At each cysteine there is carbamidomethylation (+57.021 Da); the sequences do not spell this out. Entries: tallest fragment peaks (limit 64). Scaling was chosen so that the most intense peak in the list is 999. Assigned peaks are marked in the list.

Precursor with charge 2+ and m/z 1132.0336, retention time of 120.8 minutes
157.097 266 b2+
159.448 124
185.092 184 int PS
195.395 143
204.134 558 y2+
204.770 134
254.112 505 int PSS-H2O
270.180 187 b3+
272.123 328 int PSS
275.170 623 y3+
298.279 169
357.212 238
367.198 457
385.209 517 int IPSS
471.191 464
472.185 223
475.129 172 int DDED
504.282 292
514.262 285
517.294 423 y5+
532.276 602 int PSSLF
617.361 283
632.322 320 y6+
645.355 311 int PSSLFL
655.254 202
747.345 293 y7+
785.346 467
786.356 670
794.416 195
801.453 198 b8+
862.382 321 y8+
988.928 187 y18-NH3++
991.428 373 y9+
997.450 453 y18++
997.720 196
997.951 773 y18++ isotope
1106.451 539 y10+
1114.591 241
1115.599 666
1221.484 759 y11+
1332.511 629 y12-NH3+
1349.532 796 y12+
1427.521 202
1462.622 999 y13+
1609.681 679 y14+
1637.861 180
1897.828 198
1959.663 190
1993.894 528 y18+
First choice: GVIPSSLFLQDDEDDDELAGK
Confidence: 99%
Other candidates: none
PTMs: none; Elemental formula: C97H151N23O39; Bond coverage: 14 of 20; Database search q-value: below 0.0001; From protein: Wolframin (WFS1, O76024); Residues: 257-277; Protein's organism: Homo sapiens; Order not fixed by the main ion series: G1-V2, P4-L7, E17-L18, G20-K21

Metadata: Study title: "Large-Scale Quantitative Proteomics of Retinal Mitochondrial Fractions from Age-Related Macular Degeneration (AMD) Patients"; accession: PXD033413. The biological source of the sample is Homo sapiens. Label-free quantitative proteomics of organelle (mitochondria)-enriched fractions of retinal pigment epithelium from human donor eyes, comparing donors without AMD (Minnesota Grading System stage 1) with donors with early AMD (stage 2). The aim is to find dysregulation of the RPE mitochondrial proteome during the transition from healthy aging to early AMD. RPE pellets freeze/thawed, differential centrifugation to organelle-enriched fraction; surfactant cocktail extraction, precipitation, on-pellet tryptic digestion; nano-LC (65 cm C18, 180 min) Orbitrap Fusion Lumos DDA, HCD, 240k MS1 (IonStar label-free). Conditions of this sample: material: retinal pigment epithelium, organelle-enriched fraction; clinical group: early AMD (Minnesota Grading System stage 2). Proteins were proteolysed with trypsin. Recorded on Orbitrap Fusion Lumos.